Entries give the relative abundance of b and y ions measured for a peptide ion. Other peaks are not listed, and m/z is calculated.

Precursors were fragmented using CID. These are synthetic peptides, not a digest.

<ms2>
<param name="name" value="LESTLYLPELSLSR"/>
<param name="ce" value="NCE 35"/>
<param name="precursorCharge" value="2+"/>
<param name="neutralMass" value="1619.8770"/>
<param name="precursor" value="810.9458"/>
<mz_values>801.446 1077.594 914.531 689.882 707.361 544.298 1190.678 1378.758 820.445 462.267 1291.726 330.166 375.235 431.214 754.404 1159.625 1359.741 595.843 1046.540</mz_values>
<intensity_values>999 539 330 120 90 70 70 60 40 30 30 20 20 20 20 20 20 10 10</intensity_values>
<annotation>"y7" "y9" "y8" "y12++" "b6" "b5" "y10" "y12" "b7" "y4" "y11" "b3" "y3" "b4" "y13++" "b10" "b12" "y10++" "b9"</annotation>
</ms2>

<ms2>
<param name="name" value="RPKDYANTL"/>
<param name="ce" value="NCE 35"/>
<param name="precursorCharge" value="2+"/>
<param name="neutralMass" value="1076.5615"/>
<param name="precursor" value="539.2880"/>
<mz_values>497.283 473.741 845.426 254.161 731.383 233.150 581.293 824.415 423.217 660.346 347.193 382.256 921.468 366.195 946.474</mz_values>
<intensity_values>999 657 657 579 526 394 315 315 184 184 131 131 79 26 26</intensity_values>
<annotation>"b4" "b8++" "b7" "b2" "b6" "y2" "y5" "y7" "b7++" "b5" "y3" "b3" "y8" "b6++" "b8"</annotation>
</ms2>

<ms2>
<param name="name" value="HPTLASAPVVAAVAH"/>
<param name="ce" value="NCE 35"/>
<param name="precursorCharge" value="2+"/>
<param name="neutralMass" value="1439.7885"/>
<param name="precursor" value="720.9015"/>
<mz_values>1206.684 652.372 235.119 1285.726 763.446 558.314 1105.636 522.795 921.515 992.552 643.367 1214.689 834.483 227.114 607.320 678.357 487.277 520.288 1115.621 973.547 326.182 468.257 397.219 874.478 1303.737 449.251 567.325 1044.584 437.743 666.393</mz_values>
<intensity_values>999 759 719 300 270 260 260 220 220 190 140 140 100 90 90 90 80 70 70 60 50 50 40 40 40 30 30 30 10 10</intensity_values>
<annotation>"y13" "y14++" "b2" "b14" "y8" "b12++" "y12" "b11++" "y10" "y11" "b14++" "b13" "y9" "y2" "b6" "b7" "b10++" "b5" "b12" "b10" "y3" "y5" "y4" "b9" "y14" "b4" "y6" "b11" "b9++" "y7"</annotation>
</ms2>

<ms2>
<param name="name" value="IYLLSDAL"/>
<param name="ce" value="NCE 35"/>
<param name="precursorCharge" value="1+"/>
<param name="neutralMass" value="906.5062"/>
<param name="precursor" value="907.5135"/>
<mz_values>776.419 705.382 631.366 390.239 503.323 518.282 590.355 277.155 794.429</mz_values>
<intensity_values>999 280 160 130 110 90 40 30 30</intensity_values>
<annotation>"b7" "b6" "y6" "b3" "b4" "y5" "b5" "b2" "y7"</annotation>
</ms2>